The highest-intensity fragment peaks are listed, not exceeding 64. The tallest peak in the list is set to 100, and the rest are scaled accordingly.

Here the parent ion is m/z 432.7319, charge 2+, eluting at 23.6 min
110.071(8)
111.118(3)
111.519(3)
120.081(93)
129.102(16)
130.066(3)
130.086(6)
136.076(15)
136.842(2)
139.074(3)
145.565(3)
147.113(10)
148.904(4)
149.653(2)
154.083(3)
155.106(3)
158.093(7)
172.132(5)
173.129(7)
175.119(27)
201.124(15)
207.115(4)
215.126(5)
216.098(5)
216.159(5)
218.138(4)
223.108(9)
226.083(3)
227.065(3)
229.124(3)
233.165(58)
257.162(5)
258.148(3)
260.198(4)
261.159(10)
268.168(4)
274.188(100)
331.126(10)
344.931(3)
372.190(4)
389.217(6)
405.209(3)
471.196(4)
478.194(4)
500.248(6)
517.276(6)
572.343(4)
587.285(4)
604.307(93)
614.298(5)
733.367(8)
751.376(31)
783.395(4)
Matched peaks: 175.119 = y1 | 274.188 = y2 | 389.217 = y3 | 517.276 = y4 | 604.307 = y5 | 751.376 = y6 | 261.159 = b2 | 158.093 = y1-17 | 257.162 = y2-17 | 372.190 = y3-17 | 500.248 = y4-17 | 587.285 = y5-17 | 733.367 = y6-18 | 233.165 = a2 | 216.098 = internal SQ | 331.126 = internal SQD | 478.194 = internal FSQD | 120.081 = immonium F
Leading candidate: LFSQDVR
Confidence: 0.99
Molecular formula: C38H61N11O12
Cleavages seen: 6 of 6
Source protein: Uncharacterized protein, isoform C (anon-WO0118547.268, A0A0S0WGR0)
Residues whose order the peaks leave open: none

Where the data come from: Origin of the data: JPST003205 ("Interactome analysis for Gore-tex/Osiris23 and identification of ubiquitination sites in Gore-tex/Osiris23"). The sample originates from Drosophila melanogaster. Sample details: strain: Schneider 2 (S2) cells; material: cultured cells; medium: Sf-900II serum-free medium. The protein sample was treated with trypsin for digestion.